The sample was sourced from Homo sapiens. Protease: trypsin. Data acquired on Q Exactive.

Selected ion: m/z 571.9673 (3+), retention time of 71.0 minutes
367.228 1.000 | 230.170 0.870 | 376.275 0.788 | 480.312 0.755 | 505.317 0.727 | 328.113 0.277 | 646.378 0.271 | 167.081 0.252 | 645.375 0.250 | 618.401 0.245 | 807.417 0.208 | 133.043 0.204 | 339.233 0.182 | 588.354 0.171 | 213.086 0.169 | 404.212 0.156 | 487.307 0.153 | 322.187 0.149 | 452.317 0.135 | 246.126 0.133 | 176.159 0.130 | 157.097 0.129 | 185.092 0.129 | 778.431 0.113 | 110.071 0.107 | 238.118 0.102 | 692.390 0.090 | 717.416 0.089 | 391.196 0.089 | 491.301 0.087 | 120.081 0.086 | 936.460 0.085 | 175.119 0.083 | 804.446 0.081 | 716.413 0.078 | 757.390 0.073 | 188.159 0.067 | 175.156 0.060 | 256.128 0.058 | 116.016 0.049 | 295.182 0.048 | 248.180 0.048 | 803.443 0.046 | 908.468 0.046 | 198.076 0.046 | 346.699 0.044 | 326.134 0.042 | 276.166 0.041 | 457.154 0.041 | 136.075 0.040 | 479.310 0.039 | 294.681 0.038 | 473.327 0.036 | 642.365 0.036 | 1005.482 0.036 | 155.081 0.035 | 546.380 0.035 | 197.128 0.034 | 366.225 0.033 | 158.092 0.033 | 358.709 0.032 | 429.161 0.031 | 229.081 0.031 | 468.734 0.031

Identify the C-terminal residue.
Lysine, written K.

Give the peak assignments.
376.275 is y1+, 505.317 is y2+, 618.401 is y3+, 778.431 is y4+, 367.228 is b1+, 480.312 is b2+, 692.390 is b4+, 346.699 is b4++, 807.417 is b5+, 404.212 is b5++, 936.460 is b6+, 468.734 is b6++, 487.307 is y2-H2O+, 1005.482 is y6-NH3+, 339.233 is a1+, 452.317 is a2+, 908.468 is a6+, 185.092 is internal PD-CO, 213.086 is internal PD, 328.113 is internal PDN[Deamidated], 457.154 is internal PDN[Deamidated]E, 110.071 is Imm-H, 133.043 is Imm-C(cam), 230.170 is cleaved tag

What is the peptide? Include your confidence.
1. [TMT6plex]-HLPDN[Deamidated]EC[Carbamidomethyl]IEK[TMT6plex], 0.99

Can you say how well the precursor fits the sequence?
The expected m/z is 571.9676, making the error -0.5 ppm.

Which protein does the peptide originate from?
Arginine--tRNA ligase, cytoplasmic (RARS1, P54136), residues 144 to 153.